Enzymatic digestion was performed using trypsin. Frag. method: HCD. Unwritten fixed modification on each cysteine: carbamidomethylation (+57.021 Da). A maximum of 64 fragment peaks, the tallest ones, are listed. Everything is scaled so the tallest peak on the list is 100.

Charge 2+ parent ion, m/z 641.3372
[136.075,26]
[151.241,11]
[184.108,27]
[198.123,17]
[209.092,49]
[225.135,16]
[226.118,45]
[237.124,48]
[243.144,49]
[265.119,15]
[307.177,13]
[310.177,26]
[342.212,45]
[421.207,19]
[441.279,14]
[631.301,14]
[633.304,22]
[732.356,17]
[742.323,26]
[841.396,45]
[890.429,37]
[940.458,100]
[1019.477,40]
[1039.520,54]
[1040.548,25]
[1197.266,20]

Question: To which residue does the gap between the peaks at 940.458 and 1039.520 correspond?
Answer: Observed difference: 99.062. Matching residue: valine (V). Residue mass: 99.068.

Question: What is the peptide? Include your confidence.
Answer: {"NKVVVTSDEYK": 0.99}

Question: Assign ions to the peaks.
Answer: [(136.075, "imm. Y"), (225.135, "b_2-H2O"), (226.118, "b_2-NH3"), (243.144, "b_2"), (310.177, "y_2"), (342.212, "b_3"), (421.207, "y_7++"), (441.279, "b_4"), (742.323, "y_6"), (841.396, "y_7"), (940.458, "y_8"), (1039.520, "y_9")]

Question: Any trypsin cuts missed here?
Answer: The enzyme failed to cut after K2, giving a count of 1.